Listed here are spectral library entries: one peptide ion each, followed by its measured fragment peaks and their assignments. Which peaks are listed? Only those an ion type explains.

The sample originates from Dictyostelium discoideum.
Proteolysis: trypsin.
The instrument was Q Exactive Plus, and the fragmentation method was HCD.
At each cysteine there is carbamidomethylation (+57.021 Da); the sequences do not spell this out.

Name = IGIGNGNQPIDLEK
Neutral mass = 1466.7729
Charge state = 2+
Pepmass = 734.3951
m/z (Th) | Height | annotation
---: | ---: | ---:
129.103 | 551 | y1-H2O+
130.086 | 127 | y1-NH3+
143.117 | 355 | a2+
147.112 | 377 | y1+
171.113 | 510 | b2+
258.145 | 319 | y2-H2O+
276.158 | 283 | y2+
326.171 | 468 | internal PID
389.243 | 364 | y3+
439.257 | 138 | internal PIDL
504.268 | 282 | y4+
714.404 | 999 | y6+
725.882 | 339 | precursor-NH3++
824.439 | 133 | y7-H2O+
825.439 | 248 | y7-NH3+
1013.535 | 257 | y9+
1184.589 | 375 | y11+
Conf.: confident

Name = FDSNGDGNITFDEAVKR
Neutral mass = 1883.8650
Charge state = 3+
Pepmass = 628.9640
m/z (Th) | Height | annotation
---: | ---: | ---:
172.072 | 141 | internal NG
175.119 | 660 | y1+
200.139 | 614 | internal NI-CO
228.134 | 274 | internal NI
235.108 | 670 | a2+
263.103 | 999 | b2+
303.214 | 137 | y2+
350.136 | 123 | b3+
473.322 | 256 | y4+
483.262 | 129 | y8++
602.361 | 443 | y5+
622.959 | 532 | precursor-H2O+++
623.291 | 755 | precursor-NH3+++
625.331 | 233 | y11++
682.843 | 155 | y12++
711.355 | 443 | y13++
717.391 | 396 | y6+
768.378 | 246 | y14++
803.387 | 153 | y15-NH3++
811.893 | 938 | y15++
864.458 | 496 | y7+
869.404 | 279 | y16++
965.506 | 722 | y8+
Conf.: confident

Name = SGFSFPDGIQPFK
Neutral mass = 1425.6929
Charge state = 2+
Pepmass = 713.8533
m/z (Th) | Height | annotation
---: | ---: | ---:
129.102 | 139 | y1-H2O+
130.086 | 44 | y1-NH3+
147.113 | 104 | y1+
207.113 | 114 | internal FS-CO
235.108 | 48 | internal FS
270.108 | 139 | internal PDG
292.130 | 169 | b3+
294.181 | 97 | y2+
361.152 | 196 | b4-H2O+
379.161 | 109 | b4+
383.193 | 102 | internal PDGI
391.235 | 296 | y3+
451.246 | 46 | y8++
498.235 | 63 | a5+
501.285 | 95 | y4-H2O+
502.268 | 63 | y4-NH3+
508.221 | 208 | b5-H2O+
511.253 | 140 | internal PDGIQ
524.780 | 47 | y9++
526.230 | 124 | b5+
689.403 | 54 | y6+
901.479 | 999 | y8+
1048.552 | 115 | y9+
1135.580 | 140 | y10+
Conf.: confident

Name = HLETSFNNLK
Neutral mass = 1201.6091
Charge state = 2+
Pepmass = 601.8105
m/z (Th) | Height | annotation
---: | ---: | ---:
129.103 | 509 | y1-H2O+
130.086 | 316 | y1-NH3+
147.113 | 437 | y1+
215.139 | 56 | internal LE-CO
223.155 | 770 | a2+
243.134 | 50 | internal LE
251.150 | 999 | b2+
262.117 | 81 | internal FN
357.215 | 74 | y3-NH3+
362.181 | 359 | b3-H2O+
380.192 | 107 | b3+
592.807 | 220 | precursor-H2O++
823.436 | 76 | y7+
829.385 | 117 | b7+
943.433 | 77 | b8+
952.477 | 462 | y8+
1065.563 | 119 | y9+
Conf.: confident

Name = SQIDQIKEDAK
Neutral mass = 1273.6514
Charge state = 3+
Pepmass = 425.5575
m/z (Th) | Height | annotation
---: | ---: | ---:
129.102 | 607 | y1-H2O+
130.087 | 236 | y1-NH3+
147.113 | 349 | y1+
199.071 | 86 | b2-NH3+
200.139 | 100 | y2-H2O+
201.123 | 166 | y2-NH3+
216.098 | 571 | b2+
218.150 | 649 | y2+
244.092 | 164 | internal DQ
329.182 | 93 | b3+
357.177 | 125 | internal QID
373.172 | 106 | internal KED
416.229 | 83 | y7++
419.882 | 303 | precursor-NH3+++
462.222 | 103 | y4+
473.745 | 218 | y8++
529.264 | 78 | b9++
530.288 | 999 | y9++
585.804 | 169 | y10-NH3++
590.312 | 148 | y5+
703.400 | 72 | y6+
Conf.: confident